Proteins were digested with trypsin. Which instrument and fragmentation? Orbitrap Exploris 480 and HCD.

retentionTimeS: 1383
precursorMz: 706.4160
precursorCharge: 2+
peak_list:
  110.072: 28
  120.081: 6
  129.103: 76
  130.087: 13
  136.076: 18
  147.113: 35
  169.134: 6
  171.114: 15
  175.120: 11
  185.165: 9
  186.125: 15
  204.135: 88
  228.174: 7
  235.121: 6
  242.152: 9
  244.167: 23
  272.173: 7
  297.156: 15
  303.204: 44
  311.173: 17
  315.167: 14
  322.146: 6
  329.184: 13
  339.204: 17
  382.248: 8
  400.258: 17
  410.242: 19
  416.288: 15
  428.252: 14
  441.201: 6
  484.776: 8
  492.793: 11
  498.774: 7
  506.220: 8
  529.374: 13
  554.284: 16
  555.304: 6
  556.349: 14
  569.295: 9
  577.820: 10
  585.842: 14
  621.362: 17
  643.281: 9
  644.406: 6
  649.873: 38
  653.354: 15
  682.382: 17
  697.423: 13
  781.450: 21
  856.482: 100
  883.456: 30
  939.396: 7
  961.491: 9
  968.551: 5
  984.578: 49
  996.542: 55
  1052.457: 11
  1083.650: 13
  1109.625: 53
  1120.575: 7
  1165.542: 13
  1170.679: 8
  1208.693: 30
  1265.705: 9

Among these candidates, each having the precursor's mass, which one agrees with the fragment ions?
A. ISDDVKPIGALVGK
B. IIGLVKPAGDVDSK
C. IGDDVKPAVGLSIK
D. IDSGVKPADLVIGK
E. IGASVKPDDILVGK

It's E: IGASVKPDDILVGK. b and y ions matched to peaks: 11 for A, 3 for B, 5 for C, 11 for D and 25 for E.

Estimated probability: 99%
Peak identities: [(129.103, "y1-H2O"), (130.087, "y1-NH3"), (147.113, "y1"), (171.114, "b2"), (186.125, "y2-H2O"), (204.135, "y2"), (228.174, "internal VK"), (242.152, "b3"), (303.204, "y3"), (311.173, "b4-H2O"), (315.167, "internal GASV"), (329.184, "b4"), (400.258, "a5"), (410.242, "b5-H2O"), (416.288, "y4"), (428.252, "b5"), (441.201, "internal PDDI"), (492.793, "y9^2"), (498.774, "b10^2"), (529.374, "y5"), (554.284, "internal PDDIL"), (556.349, "b6"), (585.842, "y11^2"), (621.362, "y12^2"), (644.406, "y6"), (649.873, "y13^2"), (653.354, "internal PDDILV"), (856.482, "y8"), (883.456, "b9"), (968.551, "a10"), (984.578, "y9"), (996.542, "b10"), (1083.650, "y10"), (1109.625, "b11"), (1170.679, "y11"), (1208.693, "b12"), (1265.705, "b13")]